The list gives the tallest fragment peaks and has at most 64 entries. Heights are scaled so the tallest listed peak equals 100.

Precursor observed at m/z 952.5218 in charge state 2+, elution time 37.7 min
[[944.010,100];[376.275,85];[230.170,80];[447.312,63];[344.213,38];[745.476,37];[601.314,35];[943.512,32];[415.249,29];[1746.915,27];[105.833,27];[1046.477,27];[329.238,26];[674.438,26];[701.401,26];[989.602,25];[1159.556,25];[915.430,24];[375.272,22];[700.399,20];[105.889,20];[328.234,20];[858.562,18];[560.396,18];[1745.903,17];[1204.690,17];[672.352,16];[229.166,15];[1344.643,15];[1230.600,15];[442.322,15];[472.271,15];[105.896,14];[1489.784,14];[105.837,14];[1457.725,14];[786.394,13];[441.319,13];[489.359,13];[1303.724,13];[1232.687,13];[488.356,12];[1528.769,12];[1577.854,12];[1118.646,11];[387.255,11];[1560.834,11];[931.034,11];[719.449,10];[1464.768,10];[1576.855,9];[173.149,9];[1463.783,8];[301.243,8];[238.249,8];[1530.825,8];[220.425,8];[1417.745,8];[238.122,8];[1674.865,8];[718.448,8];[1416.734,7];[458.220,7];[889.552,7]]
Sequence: [TMT6plex]-NAGEANEMIANIAK[TMT6plex] (99%)
Modifications: a TMT 6/10/11-plex tag on the N-terminus and a TMT 6/10/11-plex tag on K14; Precursor mass error: +2.7 ppm; Matched intensity: 64%; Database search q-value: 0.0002
Labelled peaks: 376.275 [y1], 447.312 [y2], 560.396 [y3], 674.438 [y4], 745.476 [y5], 858.562 [y6], 989.602 [y7], 1118.646 [y8], 1232.687 [y9], 1303.724 [y10], 1489.784 [y12], 1560.834 [y13], 344.213 [b1], 415.249 [b2], 472.271 [b3], 601.314 [b4], 672.352 [b5], 786.394 [b6], 915.430 [b7], 1046.477 [b8], 1159.556 [b9], 1230.600 [b10], 1344.643 [b11], 1457.725 [b12], 1528.769 [b13], 387.255 [a2], 943.512 [p-H2O^2], 944.010 [p-NH3^2], 230.170 [cleaved tag]

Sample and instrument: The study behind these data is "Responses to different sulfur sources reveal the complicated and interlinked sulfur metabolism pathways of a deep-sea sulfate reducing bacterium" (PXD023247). The sample was sourced from Oceanidesulfovibrio marinus. Recorded for this sample: run type: fraction series; strain: CS1; material: cells. Peptides were produced with trypsin as the protease. Fragmentation by HCD; spectra measured on Q Exactive Plus.